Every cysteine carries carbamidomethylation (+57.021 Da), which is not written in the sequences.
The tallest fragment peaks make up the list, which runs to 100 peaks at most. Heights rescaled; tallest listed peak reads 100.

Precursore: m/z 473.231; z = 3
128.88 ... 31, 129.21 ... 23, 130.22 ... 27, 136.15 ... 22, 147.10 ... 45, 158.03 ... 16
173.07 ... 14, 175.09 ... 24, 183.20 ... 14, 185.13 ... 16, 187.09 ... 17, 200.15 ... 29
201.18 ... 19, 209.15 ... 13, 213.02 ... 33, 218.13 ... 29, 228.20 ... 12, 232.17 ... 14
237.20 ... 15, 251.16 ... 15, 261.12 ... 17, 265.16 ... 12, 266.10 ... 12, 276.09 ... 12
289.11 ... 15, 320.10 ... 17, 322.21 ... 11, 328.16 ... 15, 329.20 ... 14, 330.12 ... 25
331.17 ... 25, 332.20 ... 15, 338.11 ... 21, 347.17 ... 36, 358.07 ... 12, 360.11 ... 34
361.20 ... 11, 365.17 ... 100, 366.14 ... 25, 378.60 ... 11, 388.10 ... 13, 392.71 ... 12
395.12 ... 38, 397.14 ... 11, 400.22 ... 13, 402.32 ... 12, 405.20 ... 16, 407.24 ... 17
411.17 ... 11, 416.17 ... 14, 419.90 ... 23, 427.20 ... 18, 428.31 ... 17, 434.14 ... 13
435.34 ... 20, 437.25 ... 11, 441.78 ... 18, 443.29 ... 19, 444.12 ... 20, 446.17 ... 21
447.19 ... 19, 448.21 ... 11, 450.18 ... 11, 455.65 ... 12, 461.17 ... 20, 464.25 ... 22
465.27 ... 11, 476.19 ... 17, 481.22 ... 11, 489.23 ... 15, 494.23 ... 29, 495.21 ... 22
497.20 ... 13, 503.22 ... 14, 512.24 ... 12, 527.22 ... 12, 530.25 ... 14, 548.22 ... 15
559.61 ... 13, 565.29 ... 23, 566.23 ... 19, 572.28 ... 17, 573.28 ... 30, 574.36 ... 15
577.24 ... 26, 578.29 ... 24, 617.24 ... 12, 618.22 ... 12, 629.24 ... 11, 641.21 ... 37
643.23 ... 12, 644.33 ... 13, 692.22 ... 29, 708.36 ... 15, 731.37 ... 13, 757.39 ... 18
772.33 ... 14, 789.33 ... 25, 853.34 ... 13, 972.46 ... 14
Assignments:
y1 +K	147.10
y2 +A	218.13
y4 +EF	494.23
y5 +M[Oxidation]	641.21
y6^2+ +D	378.60
y7 +P	853.34
y7^2+	427.20
b2 +NL	228.20
b4 +HV	464.25
b5 +T	565.29
y4-H2O	476.19
b5-NH3	548.22
b3^2+ or y3^2+	183.20
a2 or y2-H2O	200.15
y3-H2O or b3-H2O	347.17
y3 or b3	365.17
b9^2+ or y9^2+	527.22
Candidate: NLHVTPDM[Oxidation]EFAK, 99%
Mods: oxidation on M8; Molecular formula: C62H96N16O20S; Bond coverage: 8 of 11; Source protein: Aldehyde decarbonylase (Tery_2280, Q112R8); Protein positions: 93-104; Organism: Trichodesmium erythraeum; Order not shown by the fragments: N1-L2, H3-V4, E9-F10

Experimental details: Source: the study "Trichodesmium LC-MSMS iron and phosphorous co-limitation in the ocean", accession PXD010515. The sample was prepared from Trichodesmium erythraeum IMS101. Recorded for this sample: strain: IMS101. Proteolysis: trypsin. MS instrument: Orbitrap Fusion. Fragment m/z values are accurate only to about 0.5.